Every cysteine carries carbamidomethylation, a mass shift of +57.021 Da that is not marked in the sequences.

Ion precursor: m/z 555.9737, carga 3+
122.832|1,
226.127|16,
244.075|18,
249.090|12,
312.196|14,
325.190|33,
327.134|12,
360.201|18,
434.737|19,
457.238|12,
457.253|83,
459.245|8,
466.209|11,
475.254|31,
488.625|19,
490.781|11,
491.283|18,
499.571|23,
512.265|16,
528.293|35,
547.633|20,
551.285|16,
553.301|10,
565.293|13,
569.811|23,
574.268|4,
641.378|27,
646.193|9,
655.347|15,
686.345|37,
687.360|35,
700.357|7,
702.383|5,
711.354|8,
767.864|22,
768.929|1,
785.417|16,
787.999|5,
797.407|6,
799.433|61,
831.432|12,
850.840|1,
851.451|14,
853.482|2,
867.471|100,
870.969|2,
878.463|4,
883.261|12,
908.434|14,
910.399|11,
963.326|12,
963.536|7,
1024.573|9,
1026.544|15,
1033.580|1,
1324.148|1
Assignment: VFLDPNLPELAPGQR, 99%
Modified residues: none; Elemental formula: C76H120N20O22; Calculated mass: 1664.8886 Da; Precursor error: +6.4 ppm; Explained intensity: 49%; Measured neutral mass: 1664.899 Da
Peak assignments:
m/z 325.19: internal PNL
m/z 360.20: y3
m/z 457.24: b4-H2O
m/z 457.25: y4
m/z 475.25: b4
m/z 490.78: y9^2
m/z 528.29: y5
m/z 551.29: internal PNLPE
m/z 641.38: y6
m/z 686.35: b6
m/z 799.43: b7
m/z 867.47: y8
m/z 878.46: b8-H2O
m/z 963.54: y9-NH3

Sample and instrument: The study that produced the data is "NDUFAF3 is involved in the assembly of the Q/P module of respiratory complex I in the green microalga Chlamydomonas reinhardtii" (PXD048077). Organism: Chlamydomonas reinhardtii. Sample conditions: material: purified mitochondria; extract: immunoprecipitation eluate. Proteolysis was carried out with trypsin. Acquisition was done on Q Exactive.